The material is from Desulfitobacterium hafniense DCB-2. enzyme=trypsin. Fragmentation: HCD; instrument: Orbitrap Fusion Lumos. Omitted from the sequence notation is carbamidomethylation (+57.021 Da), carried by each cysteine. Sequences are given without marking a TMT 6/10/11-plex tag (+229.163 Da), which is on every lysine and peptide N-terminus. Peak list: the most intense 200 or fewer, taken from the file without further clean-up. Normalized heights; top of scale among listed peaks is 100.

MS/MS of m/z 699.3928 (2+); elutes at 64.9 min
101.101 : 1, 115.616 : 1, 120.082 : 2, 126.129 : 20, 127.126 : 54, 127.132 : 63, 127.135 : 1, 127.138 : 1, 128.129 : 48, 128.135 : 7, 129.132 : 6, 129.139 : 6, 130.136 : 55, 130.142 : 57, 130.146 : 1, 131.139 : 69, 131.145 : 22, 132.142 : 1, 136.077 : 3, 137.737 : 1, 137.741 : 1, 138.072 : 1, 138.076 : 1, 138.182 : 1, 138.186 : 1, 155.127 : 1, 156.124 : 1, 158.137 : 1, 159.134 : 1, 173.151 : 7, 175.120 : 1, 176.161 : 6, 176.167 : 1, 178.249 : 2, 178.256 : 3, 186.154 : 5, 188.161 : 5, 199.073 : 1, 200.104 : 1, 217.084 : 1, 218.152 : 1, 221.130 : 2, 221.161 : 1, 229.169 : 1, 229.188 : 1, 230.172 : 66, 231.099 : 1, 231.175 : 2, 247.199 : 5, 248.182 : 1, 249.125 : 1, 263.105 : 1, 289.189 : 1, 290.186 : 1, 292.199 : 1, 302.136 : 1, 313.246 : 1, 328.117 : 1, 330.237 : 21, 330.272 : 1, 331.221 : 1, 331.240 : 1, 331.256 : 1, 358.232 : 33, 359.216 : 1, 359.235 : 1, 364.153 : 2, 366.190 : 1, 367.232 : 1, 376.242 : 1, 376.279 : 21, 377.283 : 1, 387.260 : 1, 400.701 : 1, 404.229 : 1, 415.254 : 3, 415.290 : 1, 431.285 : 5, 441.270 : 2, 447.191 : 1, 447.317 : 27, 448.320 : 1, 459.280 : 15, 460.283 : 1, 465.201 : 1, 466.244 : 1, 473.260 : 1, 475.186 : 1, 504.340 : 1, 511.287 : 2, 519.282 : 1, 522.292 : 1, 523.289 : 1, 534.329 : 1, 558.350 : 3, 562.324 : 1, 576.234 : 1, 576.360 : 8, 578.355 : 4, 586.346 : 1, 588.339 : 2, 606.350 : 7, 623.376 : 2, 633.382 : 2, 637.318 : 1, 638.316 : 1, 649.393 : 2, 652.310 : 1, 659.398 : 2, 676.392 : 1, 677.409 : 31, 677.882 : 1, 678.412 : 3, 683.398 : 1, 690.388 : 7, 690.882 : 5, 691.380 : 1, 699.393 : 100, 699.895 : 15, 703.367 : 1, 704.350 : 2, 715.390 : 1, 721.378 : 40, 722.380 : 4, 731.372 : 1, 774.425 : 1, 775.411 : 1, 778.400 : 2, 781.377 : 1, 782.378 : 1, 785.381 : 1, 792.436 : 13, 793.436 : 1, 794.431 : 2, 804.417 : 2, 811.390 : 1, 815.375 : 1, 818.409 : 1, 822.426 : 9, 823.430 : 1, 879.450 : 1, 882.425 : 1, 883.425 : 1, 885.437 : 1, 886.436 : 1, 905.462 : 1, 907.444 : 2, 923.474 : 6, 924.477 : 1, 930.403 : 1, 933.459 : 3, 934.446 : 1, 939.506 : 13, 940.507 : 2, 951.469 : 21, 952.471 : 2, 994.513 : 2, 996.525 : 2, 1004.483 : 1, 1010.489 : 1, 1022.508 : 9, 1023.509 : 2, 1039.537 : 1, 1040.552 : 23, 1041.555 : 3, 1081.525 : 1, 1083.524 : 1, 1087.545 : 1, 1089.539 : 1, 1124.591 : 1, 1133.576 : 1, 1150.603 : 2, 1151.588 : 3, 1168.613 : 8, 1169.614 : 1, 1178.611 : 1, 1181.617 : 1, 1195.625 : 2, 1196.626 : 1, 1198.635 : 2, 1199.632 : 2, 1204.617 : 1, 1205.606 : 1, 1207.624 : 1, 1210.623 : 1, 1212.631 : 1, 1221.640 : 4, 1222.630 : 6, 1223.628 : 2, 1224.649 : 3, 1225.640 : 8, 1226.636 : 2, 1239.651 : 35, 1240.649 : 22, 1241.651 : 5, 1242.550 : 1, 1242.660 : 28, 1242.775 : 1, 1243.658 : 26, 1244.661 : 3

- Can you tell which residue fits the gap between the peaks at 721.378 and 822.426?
  Taking the difference yields 101.048, in agreement with threonine (T), residue mass 101.048.

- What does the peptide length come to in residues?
  Length: 8 residues.

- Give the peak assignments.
  376.279 y1, 447.317 y2, 576.360 y3, 677.409 y4, 792.436 y5, 939.506 y6, 1040.552 y7, 358.232 b1, 459.280 b2, 606.350 b3, 721.378 b4, 822.426 b5, 951.469 b6, 1022.508 b7, 558.350 y3-H2O, 659.398 y4-H2O, 774.425 y5-H2O, 775.411 y5-NH3, 441.270 b2-H2O, 588.339 b3-H2O, 703.367 b4-H2O, 704.350 b4-NH3, 804.417 b5-H2O, 933.459 b6-H2O, 934.446 b6-NH3, 330.237 a1, 431.285 a2, 578.355 a3, 794.431 a5, 923.474 a6, 994.513 a7, 690.388 p-H2O^2+, 699.393 p^2+, 199.073 internal DT-H2O, 217.084 internal DT, 221.130 internal TF-CO, 231.099 internal TE, 249.125 internal TF, 263.105 internal FD, 302.136 internal TEA, 364.153 internal TFD, 465.201 internal TFDT, 120.082 imm. F, 230.172 tag ion, 126.129 tag reporter, 127.126 tag reporter, 127.132 tag reporter, 127.135 tag reporter, 127.138 tag reporter, 128.129 tag reporter, 128.135 tag reporter, 129.132 tag reporter, 129.139 tag reporter, 130.136 tag reporter, 130.142 tag reporter, 130.146 tag reporter, 131.139 tag reporter, 131.145 tag reporter, 132.142 tag reporter iso1, 231.175 tag ion iso1, 331.240 a1 iso1, 359.235 b1 iso1, 377.283 y1 iso1, 448.320 y2 iso1, 460.283 b2 iso1, 678.412 y4 iso1, 699.895 p^2+ iso1, 722.380 b4 iso1, 793.436 y5 iso1, 823.430 b5 iso1, 924.477 a6 iso1, 940.507 y6 iso1, 952.471 b6 iso1, 1023.509 b7 iso1, 1041.555 y7 iso1

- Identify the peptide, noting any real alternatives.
  QTFDTEAK
Est. probability: 99%

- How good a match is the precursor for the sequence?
  Theoretical m/z = 699.3875, thus error = +7.6 ppm.

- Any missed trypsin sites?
  It has none.